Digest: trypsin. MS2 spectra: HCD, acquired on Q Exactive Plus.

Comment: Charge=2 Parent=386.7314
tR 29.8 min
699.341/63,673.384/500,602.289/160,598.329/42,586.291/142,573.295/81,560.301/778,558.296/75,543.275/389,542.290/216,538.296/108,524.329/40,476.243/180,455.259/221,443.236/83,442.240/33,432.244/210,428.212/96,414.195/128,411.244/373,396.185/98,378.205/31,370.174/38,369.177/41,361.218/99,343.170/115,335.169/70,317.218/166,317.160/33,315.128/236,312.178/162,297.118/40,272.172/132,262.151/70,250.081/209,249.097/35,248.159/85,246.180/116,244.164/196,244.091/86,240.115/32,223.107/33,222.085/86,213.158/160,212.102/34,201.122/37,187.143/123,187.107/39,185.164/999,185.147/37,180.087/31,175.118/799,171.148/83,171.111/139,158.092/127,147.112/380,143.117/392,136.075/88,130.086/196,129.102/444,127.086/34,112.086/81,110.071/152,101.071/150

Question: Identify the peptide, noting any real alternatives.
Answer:
1. VIQDAVK - 99%

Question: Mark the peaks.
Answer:
| m/z | ion |
|---|---|
| 101.07 | imm. Q |
| 129.10 | y1-H2O |
| 130.09 | y1-NH3 |
| 147.11 | y1 |
| 185.16 | a2 |
| 213.16 | b2 |
| 246.18 | y2 |
| 315.13 | int QDA |
| 317.22 | y3 |
| 414.20 | int QDAV |
| 428.21 | int IQDA |
| 432.24 | y4 |
| 542.29 | y5-H2O |
| 543.28 | y5-NH3 |
| 560.30 | y5 |
| 673.38 | y6 |

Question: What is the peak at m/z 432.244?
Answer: Identity of m/z 432.244: y4 - the last 4 residues (DAVK), charge 1+.

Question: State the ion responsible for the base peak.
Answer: That peak, m/z 185.164, is a2: the first 2 residues (VI), charge 1+, minus CO.

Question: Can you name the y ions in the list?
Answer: y1, y2, y3, y4, y5 and y6.